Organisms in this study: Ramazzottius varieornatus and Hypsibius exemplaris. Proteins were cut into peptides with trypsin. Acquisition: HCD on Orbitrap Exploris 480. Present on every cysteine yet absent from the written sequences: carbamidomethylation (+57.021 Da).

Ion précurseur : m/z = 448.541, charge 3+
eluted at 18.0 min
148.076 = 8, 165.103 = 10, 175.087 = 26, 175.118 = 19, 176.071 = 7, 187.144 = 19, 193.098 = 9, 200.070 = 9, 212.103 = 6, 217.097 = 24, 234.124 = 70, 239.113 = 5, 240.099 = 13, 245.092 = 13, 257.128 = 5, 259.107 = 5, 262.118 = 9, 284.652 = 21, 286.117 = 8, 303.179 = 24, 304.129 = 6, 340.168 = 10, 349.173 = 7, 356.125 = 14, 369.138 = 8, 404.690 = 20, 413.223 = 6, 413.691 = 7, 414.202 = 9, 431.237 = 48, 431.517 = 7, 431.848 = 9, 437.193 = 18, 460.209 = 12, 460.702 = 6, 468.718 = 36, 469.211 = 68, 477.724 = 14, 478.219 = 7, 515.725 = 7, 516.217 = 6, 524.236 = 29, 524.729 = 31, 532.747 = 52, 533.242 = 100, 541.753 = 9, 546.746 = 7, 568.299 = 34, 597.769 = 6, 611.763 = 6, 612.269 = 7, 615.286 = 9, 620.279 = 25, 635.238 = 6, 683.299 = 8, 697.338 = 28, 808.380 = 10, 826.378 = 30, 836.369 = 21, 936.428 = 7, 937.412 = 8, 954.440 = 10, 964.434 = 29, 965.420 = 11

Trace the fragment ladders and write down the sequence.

From precursor m/z 448.541 and charge 3+, the neutral mass comes to 1342.601 Da.

y ladder, starting at 19.018 for water plus a proton, read from the C-terminus:
y1 175.118: +156.100 = R
y2 303.179: +128.061 = Q
y3 431.237: +128.058 = Q
y4 568.299: +137.062 = H
y5 697.338: +129.039 = E
y6 826.378: +129.040 = E
y7 954.440: +128.062 = Q
From the end of the y ladder to the whole peptide (MH+): 389.17 = a gap, left open

These singly charged ions give only part of the sequence: [389.17 Da]QEEHQQR.

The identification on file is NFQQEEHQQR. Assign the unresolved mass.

- NFQ: calculated 389.170, observed 389.17
The peptide's calculated mass is 1342.601 Da.

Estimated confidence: 99%
Peak labels:
175.118: y1
303.179: y2
431.237: y3
568.299: y4
284.652: y4(2+)
697.338: y5
349.173: y5(2+)
826.378: y6
413.691: y6(2+)
954.440: y7
477.724: y7(2+)
541.753: y8(2+)
615.286: y9(2+)
262.118: b2
413.223: y3-18
340.168: y5-18(2+)
808.380: y6-18
404.690: y6-18(2+)
936.428: y7-18
937.412: y7-17
468.718: y7-18(2+)
469.211: y7-17(2+)
532.747: y8-18(2+)
533.242: y8-17(2+)
245.092: b2-17
234.124: a2